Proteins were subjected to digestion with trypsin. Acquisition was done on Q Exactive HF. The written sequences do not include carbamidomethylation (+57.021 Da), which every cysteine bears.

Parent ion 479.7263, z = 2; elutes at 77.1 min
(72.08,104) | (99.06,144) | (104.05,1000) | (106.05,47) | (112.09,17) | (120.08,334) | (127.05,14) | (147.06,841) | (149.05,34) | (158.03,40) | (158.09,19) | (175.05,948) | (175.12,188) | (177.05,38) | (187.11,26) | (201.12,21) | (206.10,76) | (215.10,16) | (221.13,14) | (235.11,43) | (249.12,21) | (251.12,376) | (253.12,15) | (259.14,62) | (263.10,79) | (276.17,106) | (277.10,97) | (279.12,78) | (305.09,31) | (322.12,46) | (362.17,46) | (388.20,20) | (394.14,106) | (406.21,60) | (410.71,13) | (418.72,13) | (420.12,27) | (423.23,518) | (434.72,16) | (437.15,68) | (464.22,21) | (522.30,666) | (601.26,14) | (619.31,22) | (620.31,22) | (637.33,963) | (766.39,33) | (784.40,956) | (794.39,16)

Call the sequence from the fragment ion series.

Precursor m/z = 479.7263, charge = 2+, neutral mass = 957.438 Da.

Series: y; read from: C-terminus; start: water plus a proton (19.018):
y1 175.12: +156.10 = R
y2 276.17: +101.05 = T
y3 423.23: +147.06 = F
y4 522.30: +99.07 = V
y5 637.33: +115.03 = D
y6 784.40: +147.07 = F
Delta mass, final y ion to intact peptide (MH+): 174.05 = maybe S + S

b ions in order from the N-terminus, measured from a proton (1.007):
b? 175.05: +174.04 = a stretch that the mass alone does not identify
b? 322.12: +147.07 = F
b? 437.15: +115.03 = D

So far the sequence reads [gap 174.04]FDVFTR, with masses in place of the unread parts.

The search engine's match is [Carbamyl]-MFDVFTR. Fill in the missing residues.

[Carbamyl]-M weighs 174.046, for the gap of 174.04.
The peptide's calculated mass is 957.438 Da.

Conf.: 0.85
Ion assignments: imm. M at 104.05 | y5 at 637.33 | y6 at 784.40 | b1 at 175.05 | a1 at 147.06 | y4 at 522.30 | y3 at 423.23 | imm. F at 120.08 | y1 at 175.12 | y2 at 276.17 | imm. V at 72.08 | internal FD at 263.10 | b3 at 437.15 | y2-NH3 at 259.14 | y3-NH3 at 406.21 | b2 at 322.12 | internal FDV at 362.17 | internal FD-CO at 235.11 | y6-H2O at 766.39 | internal DV-CO at 187.11 | y5-H2O at 619.31 | y5-NH3 at 620.31 | internal FT at 249.12 | y1-NH3 at 158.09 | imm. R-NH3 at 112.09 | internal DV at 215.10 | internal FT-CO at 221.13